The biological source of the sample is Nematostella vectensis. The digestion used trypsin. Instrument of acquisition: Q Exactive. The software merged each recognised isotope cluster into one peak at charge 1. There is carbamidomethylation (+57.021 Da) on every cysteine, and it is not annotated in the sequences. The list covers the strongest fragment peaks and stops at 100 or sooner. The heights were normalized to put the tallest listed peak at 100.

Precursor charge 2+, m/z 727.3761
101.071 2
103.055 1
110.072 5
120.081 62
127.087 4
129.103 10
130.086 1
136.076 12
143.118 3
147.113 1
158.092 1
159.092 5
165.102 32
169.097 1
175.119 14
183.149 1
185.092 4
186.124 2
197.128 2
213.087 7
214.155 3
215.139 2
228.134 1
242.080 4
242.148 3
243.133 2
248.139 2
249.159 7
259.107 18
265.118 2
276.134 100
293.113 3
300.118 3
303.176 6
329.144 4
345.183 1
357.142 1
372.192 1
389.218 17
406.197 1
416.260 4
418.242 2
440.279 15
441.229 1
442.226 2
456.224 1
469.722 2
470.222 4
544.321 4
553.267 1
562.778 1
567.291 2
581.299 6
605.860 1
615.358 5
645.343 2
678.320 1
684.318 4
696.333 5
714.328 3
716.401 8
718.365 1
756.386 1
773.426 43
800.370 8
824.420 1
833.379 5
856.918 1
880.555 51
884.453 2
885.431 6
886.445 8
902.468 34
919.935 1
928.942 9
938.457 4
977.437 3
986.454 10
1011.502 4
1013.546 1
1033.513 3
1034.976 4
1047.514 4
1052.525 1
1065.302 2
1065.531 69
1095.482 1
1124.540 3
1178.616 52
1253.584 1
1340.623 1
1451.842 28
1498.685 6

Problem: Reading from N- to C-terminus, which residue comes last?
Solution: It is arginine (R).

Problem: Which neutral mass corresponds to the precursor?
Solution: Take the m/z, subtract 1.00728, multiply what remains by 2, and you get 1452.738 Da.

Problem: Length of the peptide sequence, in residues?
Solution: It has 12 residues.

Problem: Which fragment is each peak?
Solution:
y1 +R: 175.119
y2 +Q: 303.176
y3 +I: 416.260
y4 +Q: 544.321
y5 +A: 615.358
y6 +T: 716.401
y7 +G: 773.426
y8 +E: 902.468
y9 +Y: 1065.531
y10 +I: 1178.616
b2 +FQ: 276.134
b3 +I: 389.218
y1-NH3: 158.092
y8-H2O: 884.453
y9-H2O: 1047.514
y10-NH3(2+): 581.299
b2-NH3: 259.107
b3-NH3: 372.192
a2: 248.139
prec-H2O(2+): 718.365
internal QI-CO: 214.155
internal QI: 242.148
internal YE-CO: 265.118
internal YE: 293.113
internal IYE: 406.197
Imm-Q: 101.071
Imm-F: 120.081
Imm-Y: 136.076

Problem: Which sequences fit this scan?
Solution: FQIYEGTAQIQR
Conf.: 99%